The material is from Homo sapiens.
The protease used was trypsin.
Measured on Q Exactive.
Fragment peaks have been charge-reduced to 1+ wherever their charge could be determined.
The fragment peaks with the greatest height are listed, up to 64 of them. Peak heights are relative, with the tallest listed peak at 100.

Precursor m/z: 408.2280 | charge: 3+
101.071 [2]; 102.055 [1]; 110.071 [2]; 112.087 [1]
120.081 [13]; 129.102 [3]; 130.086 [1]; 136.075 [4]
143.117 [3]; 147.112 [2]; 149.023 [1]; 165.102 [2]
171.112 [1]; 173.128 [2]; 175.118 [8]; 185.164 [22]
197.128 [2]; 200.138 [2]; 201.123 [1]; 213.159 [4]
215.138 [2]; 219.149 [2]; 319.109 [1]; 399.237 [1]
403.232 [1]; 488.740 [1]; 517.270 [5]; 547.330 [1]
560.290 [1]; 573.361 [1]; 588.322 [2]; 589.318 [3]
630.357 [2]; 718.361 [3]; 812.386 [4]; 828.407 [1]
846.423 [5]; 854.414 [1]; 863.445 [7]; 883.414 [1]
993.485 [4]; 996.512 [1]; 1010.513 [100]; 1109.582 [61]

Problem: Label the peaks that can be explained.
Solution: 175.118 = y1 +R; 863.445 = y6; 1010.513 = y7 +F; 1109.582 = y8 +V; 213.159 = b2 +IV; 589.318 = y4-NH3; 718.361 = y5-NH3; 846.423 = y6-NH3; 993.485 = y7-NH3; 185.164 = a2; 101.071 = imm Q; 102.055 = imm E; 112.087 = imm R-NH3; 120.081 = imm F

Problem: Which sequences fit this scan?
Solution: {"IVFQEFRQR": 0.99}

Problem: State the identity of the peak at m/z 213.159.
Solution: The peak at m/z 213.159 belongs to b2, i.e. the first 2 residues (IV), charge 1+.